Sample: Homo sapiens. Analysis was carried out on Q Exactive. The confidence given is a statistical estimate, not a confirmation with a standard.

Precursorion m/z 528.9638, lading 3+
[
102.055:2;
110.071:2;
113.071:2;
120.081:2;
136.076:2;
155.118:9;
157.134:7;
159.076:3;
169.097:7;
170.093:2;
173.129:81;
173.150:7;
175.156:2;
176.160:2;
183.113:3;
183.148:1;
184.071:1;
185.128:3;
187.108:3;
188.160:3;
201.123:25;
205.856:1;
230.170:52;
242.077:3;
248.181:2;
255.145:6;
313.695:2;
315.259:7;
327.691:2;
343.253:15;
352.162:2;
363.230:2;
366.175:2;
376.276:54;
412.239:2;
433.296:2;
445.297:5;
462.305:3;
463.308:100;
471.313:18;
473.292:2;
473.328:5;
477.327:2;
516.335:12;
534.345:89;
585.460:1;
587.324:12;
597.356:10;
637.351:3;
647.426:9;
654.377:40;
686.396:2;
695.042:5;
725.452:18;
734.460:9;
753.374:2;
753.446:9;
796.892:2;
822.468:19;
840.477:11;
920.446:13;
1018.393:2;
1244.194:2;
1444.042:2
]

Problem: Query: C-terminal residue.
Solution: K, lysine.

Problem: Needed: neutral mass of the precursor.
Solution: Applying (m/z − 1.00728) × 3 yields 1583.870 Da.

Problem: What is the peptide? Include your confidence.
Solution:
- (+229.16)-LQGS(+79.97)GVSLASK(+229.16): 99%

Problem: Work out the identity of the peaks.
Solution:
* 157.134 = internal LA-CO
* 159.076 = internal AS
* 169.097 = internal VS-H2O
* 173.129 = internal SL-CO
* 183.113 = internal SL-H2O
* 185.128 = internal LA
* 187.108 = internal VS
* 201.123 = internal SL
* 230.170 = whole tag
* 315.259 = a1+
* 343.253 = b1+
* 376.276 = y1+
* 445.297 = y2-H2O+
* 463.308 = y2+
* 471.313 = b2+
* 516.335 = y3-H2O+
* 534.345 = y3+
* 597.356 = b4-H3PO4+
* 647.426 = y4+
* 654.377 = b5-H3PO4+
* 734.460 = y5+
* 753.446 = b6-H3PO4+
* 840.477 = b7-H3PO4+
* 920.446 = b7-H2O+

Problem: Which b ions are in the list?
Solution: b1 and b2.

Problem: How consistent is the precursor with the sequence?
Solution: The theoretical value, m/z 528.9636, yields a relative error of +0.4 ppm.